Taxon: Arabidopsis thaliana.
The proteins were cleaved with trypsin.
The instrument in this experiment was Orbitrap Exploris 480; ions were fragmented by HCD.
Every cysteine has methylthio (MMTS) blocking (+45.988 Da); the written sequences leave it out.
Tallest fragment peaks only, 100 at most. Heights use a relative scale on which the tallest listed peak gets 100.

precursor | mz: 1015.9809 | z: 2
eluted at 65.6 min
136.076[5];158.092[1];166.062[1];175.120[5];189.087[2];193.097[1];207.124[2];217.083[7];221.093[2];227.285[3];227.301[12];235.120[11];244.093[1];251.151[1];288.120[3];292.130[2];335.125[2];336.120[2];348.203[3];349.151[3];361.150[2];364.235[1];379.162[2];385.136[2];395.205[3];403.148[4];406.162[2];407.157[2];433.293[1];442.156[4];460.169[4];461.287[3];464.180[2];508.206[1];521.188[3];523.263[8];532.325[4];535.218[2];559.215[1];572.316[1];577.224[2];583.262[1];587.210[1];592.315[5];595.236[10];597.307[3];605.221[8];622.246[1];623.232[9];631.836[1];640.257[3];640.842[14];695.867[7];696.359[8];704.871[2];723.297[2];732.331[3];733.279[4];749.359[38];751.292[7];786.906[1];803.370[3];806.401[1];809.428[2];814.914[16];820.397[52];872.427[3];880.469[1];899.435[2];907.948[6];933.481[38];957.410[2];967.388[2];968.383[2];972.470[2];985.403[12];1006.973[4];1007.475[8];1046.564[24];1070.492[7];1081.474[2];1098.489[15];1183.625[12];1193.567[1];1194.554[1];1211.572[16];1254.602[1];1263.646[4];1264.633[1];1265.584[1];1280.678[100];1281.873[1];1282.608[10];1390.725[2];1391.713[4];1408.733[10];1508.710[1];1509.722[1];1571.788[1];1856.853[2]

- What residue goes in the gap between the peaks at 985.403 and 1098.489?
  Gap 113.086: leucine or isoleucine (L/I), residue mass 113.084.

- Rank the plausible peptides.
  SEADGYQPHLIAPEQGYR - 0.99

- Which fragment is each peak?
  y1 175.120
y3 395.205
y4 523.263
y6 749.359
y7 820.397
y8 933.481
y9 1046.564
y10 1183.625
y10^2 592.315
y11 1280.678
y11^2 640.842
y12 1408.733
y12^2 704.871
y13 1571.788
y14^2 814.914
y15^2 872.427
y16^2 907.948
y17^2 972.470
b2 217.083
b3 288.120
b4 403.148
b5 460.169
b6 623.232
b7 751.292
b9 985.403
b10 1098.489
b11 1211.572
b12 1282.608
b14 1508.710
b17 1856.853
y1-17 158.092
y6-17 732.331
y7-17 803.370
y11-17 1263.646
y11-18^2 631.836
y12-18 1390.725
y12-17 1391.713
y12-18^2 695.867
y12-17^2 696.359
y14-17^2 806.401
y16-17^2 899.435
b4-18 385.136
b5-18 442.156
b6-18 605.221
b7-18 733.279
b9-18 967.388
b9-17 968.383
b11-18 1193.567
b11-17 1194.554
b12-17 1265.584
a2 189.087
a6 595.236
a7 723.297
a9 957.410
a10 1070.492
precursor-18^2 1006.973
precursor-17^2 1007.475
int. GY-28 193.097
int. PH-28 207.124
int. GY 221.093
int. PH 235.120
int. ADG 244.093
int. HL 251.151
int. YQ 292.130
int. DGY 336.120
int. PHL 348.203
int. GYQ 349.151
int. HLI 364.235
int. ADGY 407.157
int. PHLI 461.287
int. DGYQ 464.180
int. PHLIA 532.325
Y immonium 136.076
b14+i 1509.722